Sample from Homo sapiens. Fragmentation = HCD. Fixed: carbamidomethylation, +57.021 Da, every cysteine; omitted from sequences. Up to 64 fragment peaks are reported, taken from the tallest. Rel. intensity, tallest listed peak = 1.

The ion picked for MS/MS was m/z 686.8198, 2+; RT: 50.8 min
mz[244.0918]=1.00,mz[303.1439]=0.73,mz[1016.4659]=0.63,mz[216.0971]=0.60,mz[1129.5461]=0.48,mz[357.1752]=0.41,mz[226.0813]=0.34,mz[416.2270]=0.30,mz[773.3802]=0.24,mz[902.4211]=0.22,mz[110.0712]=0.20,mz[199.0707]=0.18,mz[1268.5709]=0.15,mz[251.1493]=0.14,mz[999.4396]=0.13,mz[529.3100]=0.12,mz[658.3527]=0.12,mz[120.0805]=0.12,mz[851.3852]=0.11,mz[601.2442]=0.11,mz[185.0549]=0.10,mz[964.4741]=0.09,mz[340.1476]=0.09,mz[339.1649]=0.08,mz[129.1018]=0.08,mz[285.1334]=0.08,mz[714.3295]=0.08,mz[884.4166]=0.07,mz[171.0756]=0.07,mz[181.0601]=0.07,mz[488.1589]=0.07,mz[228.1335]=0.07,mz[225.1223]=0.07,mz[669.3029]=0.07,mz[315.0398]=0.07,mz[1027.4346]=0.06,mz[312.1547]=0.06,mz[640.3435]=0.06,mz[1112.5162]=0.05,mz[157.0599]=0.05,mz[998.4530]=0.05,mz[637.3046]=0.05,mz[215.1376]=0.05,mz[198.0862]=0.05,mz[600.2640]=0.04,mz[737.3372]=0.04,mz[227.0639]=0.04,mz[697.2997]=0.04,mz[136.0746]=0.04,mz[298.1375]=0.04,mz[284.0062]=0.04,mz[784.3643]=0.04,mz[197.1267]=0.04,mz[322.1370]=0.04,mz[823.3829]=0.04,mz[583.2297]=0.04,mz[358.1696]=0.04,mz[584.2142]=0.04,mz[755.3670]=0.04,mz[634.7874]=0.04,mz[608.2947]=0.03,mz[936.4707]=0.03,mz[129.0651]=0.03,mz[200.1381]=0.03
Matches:
1) NELNEDEILHF	confident
Mods: none | Calculated monoisotopic mass: 1371.6307 Da | Precursor mass error: -4.1 ppm | Bonds covered: 8 of 10 | Source protein: Thioredoxin domain-containing protein 3 (NME8, Q8N427) | Species: Homo sapiens | Residues the ladder does not order: N1-E2, H10-F11
Ions assigned:
y2: 303.1439
y3: 416.2270
y4: 529.3100
y5: 658.3527
y6: 773.3802
y7: 902.4211
y8: 1016.4659
y9: 1129.5461
b2: 244.0918
b3: 357.1752
b5: 600.2640
y2-H2O: 285.1334
y5-H2O: 640.3435
y6-H2O: 755.3670
y7-H2O: 884.4166
y8-H2O: 998.4530
y8-NH3: 999.4396
y9-NH3: 1112.5162
b2-H2O: 226.0813
b2-NH3: 227.0639
b3-H2O: 339.1649
b3-NH3: 340.1476
b5-NH3: 583.2297
a2: 216.0971
internal LN-CO: 200.1381
internal LN: 228.1335
internal LH: 251.1493
internal NEDE: 488.1589
immonium H: 110.0712
immonium F: 120.0805